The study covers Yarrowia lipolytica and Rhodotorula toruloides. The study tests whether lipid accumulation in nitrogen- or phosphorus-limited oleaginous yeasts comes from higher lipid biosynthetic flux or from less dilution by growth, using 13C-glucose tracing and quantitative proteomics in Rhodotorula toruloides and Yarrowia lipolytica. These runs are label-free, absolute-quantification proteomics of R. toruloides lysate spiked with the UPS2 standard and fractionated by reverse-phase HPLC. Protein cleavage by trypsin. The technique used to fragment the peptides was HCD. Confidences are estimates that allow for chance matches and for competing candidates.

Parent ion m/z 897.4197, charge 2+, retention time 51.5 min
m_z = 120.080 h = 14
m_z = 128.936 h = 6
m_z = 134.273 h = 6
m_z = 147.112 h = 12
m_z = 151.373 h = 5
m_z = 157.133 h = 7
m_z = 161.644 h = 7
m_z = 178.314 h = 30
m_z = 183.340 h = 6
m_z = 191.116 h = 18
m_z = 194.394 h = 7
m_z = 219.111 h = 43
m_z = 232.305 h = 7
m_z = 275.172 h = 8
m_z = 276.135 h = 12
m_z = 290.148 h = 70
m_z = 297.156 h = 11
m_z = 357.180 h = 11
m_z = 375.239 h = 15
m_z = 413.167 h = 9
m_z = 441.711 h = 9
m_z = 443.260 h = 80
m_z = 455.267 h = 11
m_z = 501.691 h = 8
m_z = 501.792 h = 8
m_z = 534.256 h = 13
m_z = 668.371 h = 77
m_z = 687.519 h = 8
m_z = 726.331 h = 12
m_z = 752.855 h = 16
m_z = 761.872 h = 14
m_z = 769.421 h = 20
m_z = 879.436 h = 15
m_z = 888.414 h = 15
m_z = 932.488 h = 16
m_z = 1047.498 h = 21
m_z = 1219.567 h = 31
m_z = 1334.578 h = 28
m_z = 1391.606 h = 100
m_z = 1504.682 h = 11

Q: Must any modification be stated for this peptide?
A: No, nothing to report.

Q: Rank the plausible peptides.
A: FAALGDGDDYTPQPAQK
Conf.: very strong, 99%

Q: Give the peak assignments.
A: immonium F at 120.08, y1 at 147.11, a2 at 191.12, b2 at 219.11, y2 at 275.17, b3 at 290.15, internal QPA at 297.16, y4 at 443.26, y6 at 668.37, y14^2 at 752.86, y7 at 769.42, parent-18^2 at 888.41, y8 at 932.49, y9 at 1047.50, y11 at 1219.57, y12 at 1334.58, y13 at 1391.61, y14 at 1504.68

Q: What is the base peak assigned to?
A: m/z 1391.606: y13, the last 13 residues (GDGDDYTPQPAQK), charge 1+.